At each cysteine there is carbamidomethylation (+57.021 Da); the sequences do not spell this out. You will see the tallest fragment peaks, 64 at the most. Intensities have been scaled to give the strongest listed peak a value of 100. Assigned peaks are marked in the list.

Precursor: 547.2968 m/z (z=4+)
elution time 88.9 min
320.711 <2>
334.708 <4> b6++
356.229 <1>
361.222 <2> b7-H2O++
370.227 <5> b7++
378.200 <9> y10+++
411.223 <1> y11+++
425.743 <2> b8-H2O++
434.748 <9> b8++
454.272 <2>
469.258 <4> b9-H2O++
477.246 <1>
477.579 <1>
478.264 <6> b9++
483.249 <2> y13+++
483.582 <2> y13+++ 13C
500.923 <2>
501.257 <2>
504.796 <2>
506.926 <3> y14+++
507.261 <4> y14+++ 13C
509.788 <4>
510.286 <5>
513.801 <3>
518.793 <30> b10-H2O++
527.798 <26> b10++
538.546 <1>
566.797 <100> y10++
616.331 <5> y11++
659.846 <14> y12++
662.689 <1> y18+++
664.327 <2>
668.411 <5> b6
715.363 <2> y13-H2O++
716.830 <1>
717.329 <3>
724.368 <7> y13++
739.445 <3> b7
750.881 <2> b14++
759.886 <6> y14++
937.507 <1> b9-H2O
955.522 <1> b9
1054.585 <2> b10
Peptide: SLRTPLAESVPYGEAVANRR
Assignment confidence: fairly high
PTMs: none
Share of listed intensity explained: 89%
Bond coverage: 7 of 19
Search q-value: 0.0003
Protein: Protein phosphatase 1 regulatory subunit 21 (Ppp1r21, Q3TDD9)
Protein positions: 530-549
Species: Mus musculus
Stretches of unproven order: S1-L2, R3-L6, P11-E14, A15-R20

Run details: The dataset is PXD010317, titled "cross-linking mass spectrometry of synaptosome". Biological source: Mus musculus. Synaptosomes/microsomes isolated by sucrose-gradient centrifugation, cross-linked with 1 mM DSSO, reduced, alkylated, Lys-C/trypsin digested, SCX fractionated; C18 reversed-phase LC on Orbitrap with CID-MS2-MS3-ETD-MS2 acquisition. Sample conditions: run type: fraction series; strain: C57BL/6; material: hippocampus; extract: synaptosome fraction; treatment: DSSO cross-linking; fraction: SCX fraction 19. Digestion protease: trypsin. Instrument: LTQ Orbitrap Elite; fragmentation: CID.